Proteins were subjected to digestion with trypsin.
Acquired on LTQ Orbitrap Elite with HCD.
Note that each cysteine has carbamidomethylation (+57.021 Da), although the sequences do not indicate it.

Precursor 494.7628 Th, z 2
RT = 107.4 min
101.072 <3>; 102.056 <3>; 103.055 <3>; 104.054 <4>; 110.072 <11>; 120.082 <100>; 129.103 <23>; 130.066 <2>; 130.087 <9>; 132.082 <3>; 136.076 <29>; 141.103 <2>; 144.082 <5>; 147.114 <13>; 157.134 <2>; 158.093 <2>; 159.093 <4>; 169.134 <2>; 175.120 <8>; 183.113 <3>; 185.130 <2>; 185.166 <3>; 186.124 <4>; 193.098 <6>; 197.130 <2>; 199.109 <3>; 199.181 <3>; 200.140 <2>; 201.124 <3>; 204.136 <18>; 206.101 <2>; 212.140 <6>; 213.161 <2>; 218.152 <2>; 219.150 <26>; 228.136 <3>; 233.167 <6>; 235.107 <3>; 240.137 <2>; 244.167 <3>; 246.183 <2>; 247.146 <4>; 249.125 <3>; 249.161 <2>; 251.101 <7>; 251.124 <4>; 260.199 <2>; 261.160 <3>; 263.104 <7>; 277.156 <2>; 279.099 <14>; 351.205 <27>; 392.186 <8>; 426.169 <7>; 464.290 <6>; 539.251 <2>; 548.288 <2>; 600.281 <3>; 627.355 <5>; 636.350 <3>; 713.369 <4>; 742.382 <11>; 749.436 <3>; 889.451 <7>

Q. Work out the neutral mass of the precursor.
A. Subtract 1.00728 from the m/z and multiply the result by 2: 987.511 Da.

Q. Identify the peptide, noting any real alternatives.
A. VFDYLFGK
Certainty: confident

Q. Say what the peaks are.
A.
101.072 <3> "?"; 102.056 <3> "?"; 103.055 <3> "?"; 104.054 <4> "?"; 110.072 <11> "?"; 120.082 <100> "imm. F"; 129.103 <23> "y1-H2O"; 130.066 <2> "?"; 130.087 <9> "y1-NH3"; 132.082 <3> "?"; 136.076 <29> "imm. Y"; 141.103 <2> "?"; 144.082 <5> "?"; 147.114 <13> "y1"; 157.134 <2> "?"; 158.093 <2> "?"; 159.093 <4> "?"; 169.134 <2> "?"; 175.120 <8> "?"; 183.113 <3> "?"; 185.130 <2> "?"; 185.166 <3> "?"; 186.124 <4> "y2-H2O"; 193.098 <6> "?"; 197.130 <2> "?"; 199.109 <3> "?"; 199.181 <3> "?"; 200.140 <2> "?"; 201.124 <3> "?"; 204.136 <18> "y2"; 206.101 <2> "?"; 212.140 <6> "?"; 213.161 <2> "?"; 218.152 <2> "?"; 219.150 <26> "a2"; 228.136 <3> "?"; 233.167 <6> "int(LF-CO)"; 235.107 <3> "int(FD-CO)"; 240.137 <2> "?"; 244.167 <3> "?"; 246.183 <2> "?"; 247.146 <4> "b2"; 249.125 <3> "?"; 249.161 <2> "int(YL-CO)"; 251.101 <7> "?"; 251.124 <4> "?"; 260.199 <2> "?"; 261.160 <3> "int(LF)"; 263.104 <7> "int(FD)"; 277.156 <2> "int(YL)"; 279.099 <14> "int(DY)"; 351.205 <27> "y3"; 392.186 <8> "int(DYL)"; 426.169 <7> "int(FDY)"; 464.290 <6> "y4"; 539.251 <2> "int(FDYL)"; 548.288 <2> "?"; 600.281 <3> "?"; 627.355 <5> "y5"; 636.350 <3> "?"; 713.369 <4> "?"; 742.382 <11> "y6"; 749.436 <3> "?"; 889.451 <7> "y7"